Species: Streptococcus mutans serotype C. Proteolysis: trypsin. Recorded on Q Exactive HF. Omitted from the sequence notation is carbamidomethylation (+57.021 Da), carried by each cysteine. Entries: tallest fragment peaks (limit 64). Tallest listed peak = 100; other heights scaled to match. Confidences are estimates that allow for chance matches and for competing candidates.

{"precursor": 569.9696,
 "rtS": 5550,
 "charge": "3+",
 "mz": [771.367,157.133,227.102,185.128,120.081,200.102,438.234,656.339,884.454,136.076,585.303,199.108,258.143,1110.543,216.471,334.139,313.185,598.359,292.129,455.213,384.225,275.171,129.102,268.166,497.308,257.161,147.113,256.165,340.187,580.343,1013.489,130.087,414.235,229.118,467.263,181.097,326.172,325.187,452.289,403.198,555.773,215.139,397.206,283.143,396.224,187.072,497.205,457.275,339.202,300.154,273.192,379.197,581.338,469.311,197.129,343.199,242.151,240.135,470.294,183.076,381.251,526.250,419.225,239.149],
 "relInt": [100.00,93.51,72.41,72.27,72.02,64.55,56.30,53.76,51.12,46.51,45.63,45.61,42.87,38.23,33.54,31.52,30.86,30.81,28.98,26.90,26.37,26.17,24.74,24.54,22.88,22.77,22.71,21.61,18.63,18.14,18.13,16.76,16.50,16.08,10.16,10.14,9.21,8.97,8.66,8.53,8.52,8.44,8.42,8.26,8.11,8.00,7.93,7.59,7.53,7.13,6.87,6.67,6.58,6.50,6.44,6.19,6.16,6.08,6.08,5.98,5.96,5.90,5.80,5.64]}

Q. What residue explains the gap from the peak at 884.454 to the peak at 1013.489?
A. The match is glutamate (E): gap 129.035, residue mass 129.043.

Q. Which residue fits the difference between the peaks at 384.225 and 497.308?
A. gap=113.083; residue=leucine or isoleucine (L/I); residue mass=113.084

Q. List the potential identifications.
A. ALAQLTPEIDAFYQK
Estimated probability: 99%

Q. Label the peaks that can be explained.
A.
ion	m/z
y1	147.113
y2	275.171
y3	438.234
y4	585.303
y5	656.339
y6	771.367
y7	884.454
y8	1013.489
y9	1110.543
y9++	555.773
b2	185.128
b3	256.165
b4	384.225
b5	497.308
b6	598.359
y1-H2O	129.102
y1-NH3	130.087
y2-H2O	257.161
y2-NH3	258.143
b6-H2O	580.343
a2	157.133
a5	469.311
int TP-H2O	181.097
int DA	187.072
int LT-H2O	197.129
int TP	199.108
int AQ	200.102
int LT	215.139
int PE	227.102
int ID	229.118
int QL	242.151
int YQ	292.129
int IDA	300.154
int LAQ	313.185
int QLT-H2O	325.187
int DAF	334.139
int PEI	340.187
int QLT	343.199
int AQLT	414.235
int PEID	455.213
int DAFY	497.205
int PEIDA	526.250
imm F	120.081
imm Y	136.076

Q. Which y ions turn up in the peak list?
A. y1, y2, y3, y4, y5, y6, y7, y8 and y9.

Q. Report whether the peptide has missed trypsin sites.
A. Missed cleavages: none.

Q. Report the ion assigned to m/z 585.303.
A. m/z 585.303, ion y4, the last 4 residues (FYQK), charge 1+.

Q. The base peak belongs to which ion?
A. What appears at m/z 771.367 is y6, namely the last 6 residues (DAFYQK), charge 1+.